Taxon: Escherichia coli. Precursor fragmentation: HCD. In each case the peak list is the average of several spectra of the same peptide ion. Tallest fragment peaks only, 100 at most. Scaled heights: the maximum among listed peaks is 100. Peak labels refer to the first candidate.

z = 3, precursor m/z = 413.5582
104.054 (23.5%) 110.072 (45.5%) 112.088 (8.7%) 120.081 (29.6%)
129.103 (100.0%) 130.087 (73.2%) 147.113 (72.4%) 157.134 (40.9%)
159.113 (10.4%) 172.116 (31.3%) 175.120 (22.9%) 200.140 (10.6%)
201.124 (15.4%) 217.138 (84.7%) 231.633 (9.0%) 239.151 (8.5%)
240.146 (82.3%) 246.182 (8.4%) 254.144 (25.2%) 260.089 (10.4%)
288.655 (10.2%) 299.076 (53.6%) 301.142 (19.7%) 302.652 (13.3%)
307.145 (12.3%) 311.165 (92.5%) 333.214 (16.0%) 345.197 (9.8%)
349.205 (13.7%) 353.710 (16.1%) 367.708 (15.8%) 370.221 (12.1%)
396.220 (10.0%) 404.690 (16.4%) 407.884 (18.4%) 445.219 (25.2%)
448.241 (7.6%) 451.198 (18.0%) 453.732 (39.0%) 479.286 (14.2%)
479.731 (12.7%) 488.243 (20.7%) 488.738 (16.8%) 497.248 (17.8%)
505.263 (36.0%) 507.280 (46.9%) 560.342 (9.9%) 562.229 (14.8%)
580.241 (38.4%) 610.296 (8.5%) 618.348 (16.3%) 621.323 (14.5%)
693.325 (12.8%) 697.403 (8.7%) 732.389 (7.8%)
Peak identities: 110.072 -> imm H | 112.088 -> imm R-NH3 | 120.081 -> b2-NH3²⁺ | 129.103 -> y1-H2O | 130.087 -> y1-NH3 | 147.113 -> y1 | 239.151 -> b2-NH3 | 246.182 -> y2 | 254.144 -> b4²⁺ | 260.089 -> internal-GDS | 302.652 -> b5-NH3²⁺ | 311.165 -> b5²⁺ | 333.214 -> y3 | 367.708 -> b6²⁺ | 370.221 -> b3 | 396.220 -> b7²⁺ | 407.884 -> precursor-NH3³⁺ | 445.219 -> b8-NH3²⁺ | 448.241 -> y4 | 453.732 -> b8²⁺ | 479.286 -> a4 | 488.738 -> b9-NH3²⁺ | 497.248 -> b9²⁺ | 505.263 -> y5 | 507.280 -> b4 | 618.348 -> y6 | 621.323 -> b5 | 732.389 -> y7
Best match: VRNHNLGDSVK (confidence 99%)
Modified residues: none
Elemental formula: C51H87N19O17
Monoisotopic mass: 1237.6527 Da
Explained intensity: 56%
Cleavages seen: 8 of 10